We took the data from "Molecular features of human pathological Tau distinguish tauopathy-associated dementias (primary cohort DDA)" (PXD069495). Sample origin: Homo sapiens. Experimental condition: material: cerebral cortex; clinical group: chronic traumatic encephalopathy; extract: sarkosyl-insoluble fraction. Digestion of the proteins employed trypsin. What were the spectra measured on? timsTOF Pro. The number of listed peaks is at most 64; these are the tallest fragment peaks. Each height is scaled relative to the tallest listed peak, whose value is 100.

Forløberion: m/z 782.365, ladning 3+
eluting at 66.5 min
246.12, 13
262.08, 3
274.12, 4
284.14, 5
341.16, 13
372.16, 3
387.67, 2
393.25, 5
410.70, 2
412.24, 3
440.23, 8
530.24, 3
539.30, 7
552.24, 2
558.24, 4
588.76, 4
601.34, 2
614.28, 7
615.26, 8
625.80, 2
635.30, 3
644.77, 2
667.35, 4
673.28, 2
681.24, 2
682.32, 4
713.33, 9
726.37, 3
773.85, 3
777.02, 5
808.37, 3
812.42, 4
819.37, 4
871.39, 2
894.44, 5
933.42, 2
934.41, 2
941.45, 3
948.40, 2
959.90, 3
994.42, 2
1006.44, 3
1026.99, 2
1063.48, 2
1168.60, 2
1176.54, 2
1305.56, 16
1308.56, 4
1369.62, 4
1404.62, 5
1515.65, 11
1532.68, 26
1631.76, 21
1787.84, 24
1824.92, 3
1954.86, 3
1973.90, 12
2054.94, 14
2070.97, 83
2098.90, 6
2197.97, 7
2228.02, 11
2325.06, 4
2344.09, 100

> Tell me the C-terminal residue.
K = lysine.

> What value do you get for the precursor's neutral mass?
Result 2344.073 Da; calc: (m/z − 1.00728) × 3.

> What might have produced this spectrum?
[Gln->pyro-Glu]-QYPWGVVQVENENHC[Propionamide]DFVK (confidence 99%)

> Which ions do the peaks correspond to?
y17+ at 2070.97, y12+ at 1532.68, y15+ at 1787.84, y13+ at 1631.76, y10+ at 1305.56, y4-NH3++ at 246.12, internal PWG at 341.16, y16+ at 1973.90, y12-NH3+ at 1515.65, internal PWGV at 440.23, b5+ at 615.26, internal PWGVV at 539.30, internal PW at 284.14, y11+ at 1404.62, y15++ at 894.44, y3+ at 393.25, y5+ at 682.32, internal PWGVVQ at 667.35, b4+ at 558.24, y9++ at 588.76, y6+ at 819.37, a4+ at 530.24, b3+ at 372.16, b8+ at 941.45, y10-NH3++ at 644.77, y7+ at 933.42, y17-H2O++ at 1026.99

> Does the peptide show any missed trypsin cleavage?
None were missed.